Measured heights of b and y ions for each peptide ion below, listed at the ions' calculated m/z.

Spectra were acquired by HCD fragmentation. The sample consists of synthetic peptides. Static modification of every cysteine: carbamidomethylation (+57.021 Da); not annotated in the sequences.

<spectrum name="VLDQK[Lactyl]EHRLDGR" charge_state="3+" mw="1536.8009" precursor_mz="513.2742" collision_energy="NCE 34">
<peak_list>
  <p moz="175.119" ab="9.83" annotation="y1"/>
  <p moz="213.160" ab="7.78" annotation="b2"/>
  <p moz="232.140" ab="46.75" annotation="y2"/>
  <p moz="308.680" ab="2.14" annotation="y5^2+"/>
  <p moz="328.187" ab="1.25" annotation="b3"/>
  <p moz="347.167" ab="1.09" annotation="y3"/>
  <p moz="377.209" ab="12.23" annotation="y6^2+"/>
  <p moz="441.731" ab="3.77" annotation="y7^2+"/>
  <p moz="456.245" ab="0.73" annotation="b4"/>
  <p moz="460.251" ab="4.05" annotation="y4"/>
  <p moz="541.789" ab="9.90" annotation="y8^2+"/>
  <p moz="605.818" ab="33.67" annotation="y9^2+"/>
  <p moz="663.331" ab="100.00" annotation="y10^2+"/>
  <p moz="719.873" ab="46.66" annotation="y11^2+"/>
  <p moz="753.411" ab="1.24" annotation="y6"/>
</peak_list>
</spectrum>

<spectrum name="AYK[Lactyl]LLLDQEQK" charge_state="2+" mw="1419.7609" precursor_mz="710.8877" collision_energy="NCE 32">
<peak_list>
  <p moz="147.113" ab="13.49" annotation="y1"/>
  <p moz="235.108" ab="13.71" annotation="b2"/>
  <p moz="275.171" ab="13.68" annotation="y2"/>
  <p moz="404.214" ab="9.36" annotation="y3"/>
  <p moz="435.224" ab="100.00" annotation="b3"/>
  <p moz="445.255" ab="0.98" annotation="b7^2+"/>
  <p moz="493.779" ab="0.39" annotation="y8^2+"/>
  <p moz="532.273" ab="23.68" annotation="y4"/>
  <p moz="548.308" ab="19.12" annotation="b4"/>
  <p moz="593.838" ab="3.32" annotation="y9^2+"/>
  <p moz="647.299" ab="31.30" annotation="y5"/>
  <p moz="661.392" ab="6.93" annotation="b5"/>
  <p moz="675.369" ab="1.49" annotation="y10^2+"/>
  <p moz="760.384" ab="52.54" annotation="y6"/>
  <p moz="774.476" ab="0.80" annotation="b6"/>
  <p moz="873.468" ab="68.41" annotation="y7"/>
  <p moz="889.503" ab="0.56" annotation="b7"/>
  <p moz="986.552" ab="65.09" annotation="y8"/>
  <p moz="1017.562" ab="0.31" annotation="b8"/>
  <p moz="1146.604" ab="0.12" annotation="b9"/>
  <p moz="1186.668" ab="15.78" annotation="y9"/>
</peak_list>
</spectrum>

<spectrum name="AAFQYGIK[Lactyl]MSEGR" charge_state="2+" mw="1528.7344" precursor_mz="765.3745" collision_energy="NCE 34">
<peak_list>
  <p moz="143.081" ab="4.67" annotation="b2"/>
  <p moz="175.119" ab="56.15" annotation="y1"/>
  <p moz="232.140" ab="14.37" annotation="y2"/>
  <p moz="418.208" ab="14.36" annotation="b4"/>
  <p moz="448.215" ab="10.09" annotation="y4"/>
  <p moz="579.255" ab="13.20" annotation="y5"/>
  <p moz="779.372" ab="19.09" annotation="y6"/>
  <p moz="949.477" ab="100.00" annotation="y8"/>
  <p moz="951.493" ab="27.54" annotation="b8"/>
  <p moz="1112.541" ab="17.57" annotation="y9"/>
</peak_list>
</spectrum>

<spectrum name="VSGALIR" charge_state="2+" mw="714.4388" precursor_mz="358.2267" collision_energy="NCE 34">
<peak_list>
  <p moz="175.119" ab="49.22" annotation="y1"/>
  <p moz="187.108" ab="8.68" annotation="b2"/>
  <p moz="288.203" ab="12.34" annotation="y2"/>
  <p moz="401.287" ab="12.06" annotation="y3"/>
  <p moz="472.324" ab="7.83" annotation="y4"/>
  <p moz="529.346" ab="46.34" annotation="y5"/>
  <p moz="616.378" ab="100.00" annotation="y6"/>
</peak_list>
</spectrum>

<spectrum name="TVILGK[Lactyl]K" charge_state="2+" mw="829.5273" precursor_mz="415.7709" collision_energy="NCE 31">
<peak_list>
  <p moz="147.113" ab="52.78" annotation="y1"/>
  <p moz="201.123" ab="1.72" annotation="b2"/>
  <p moz="314.207" ab="33.72" annotation="b3"/>
  <p moz="347.229" ab="7.04" annotation="y2"/>
  <p moz="404.250" ab="53.52" annotation="y3"/>
  <p moz="427.292" ab="11.16" annotation="b4"/>
  <p moz="484.313" ab="2.89" annotation="b5"/>
  <p moz="517.334" ab="100.00" annotation="y4"/>
  <p moz="630.419" ab="31.18" annotation="y5"/>
  <p moz="684.429" ab="1.39" annotation="b6"/>
</peak_list>
</spectrum>

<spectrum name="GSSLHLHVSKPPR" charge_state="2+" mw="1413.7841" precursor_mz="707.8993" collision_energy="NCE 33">
<peak_list>
  <p moz="369.224" ab="67.53" annotation="y3"/>
  <p moz="482.236" ab="52.34" annotation="b5"/>
  <p moz="535.815" ab="33.47" annotation="y9^2+"/>
  <p moz="584.352" ab="50.59" annotation="y5"/>
  <p moz="595.320" ab="63.53" annotation="b6"/>
  <p moz="683.420" ab="49.19" annotation="y6"/>
  <p moz="820.479" ab="100.00" annotation="y7"/>
  <p moz="933.563" ab="50.10" annotation="y8"/>
  <p moz="1046.574" ab="30.52" annotation="b10"/>
  <p moz="1070.622" ab="38.04" annotation="y9"/>
</peak_list>
</spectrum>

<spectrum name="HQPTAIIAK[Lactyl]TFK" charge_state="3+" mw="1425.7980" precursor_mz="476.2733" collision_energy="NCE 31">
<peak_list>
  <p moz="147.113" ab="88.77" annotation="y1"/>
  <p moz="232.616" ab="3.96" annotation="b4^2+"/>
  <p moz="266.125" ab="75.54" annotation="b2"/>
  <p moz="268.135" ab="1.14" annotation="b5^2+"/>
  <p moz="294.181" ab="25.66" annotation="y2"/>
  <p moz="298.176" ab="70.61" annotation="y4^2+"/>
  <p moz="333.695" ab="1.90" annotation="y5^2+"/>
  <p moz="363.178" ab="4.82" annotation="b3"/>
  <p moz="390.237" ab="10.55" annotation="y6^2+"/>
  <p moz="395.229" ab="24.02" annotation="y3"/>
  <p moz="464.225" ab="6.24" annotation="b4"/>
  <p moz="535.262" ab="77.00" annotation="b5"/>
  <p moz="595.345" ab="43.09" annotation="y4"/>
  <p moz="648.346" ab="50.00" annotation="b6"/>
  <p moz="666.382" ab="100.00" annotation="y5"/>
  <p moz="761.430" ab="4.28" annotation="b7"/>
  <p moz="779.466" ab="84.33" annotation="y6"/>
  <p moz="832.468" ab="1.18" annotation="b8"/>
  <p moz="892.550" ab="9.11" annotation="y7"/>
  <p moz="963.587" ab="0.65" annotation="y8"/>
  <p moz="1133.631" ab="0.47" annotation="b10"/>
</peak_list>
</spectrum>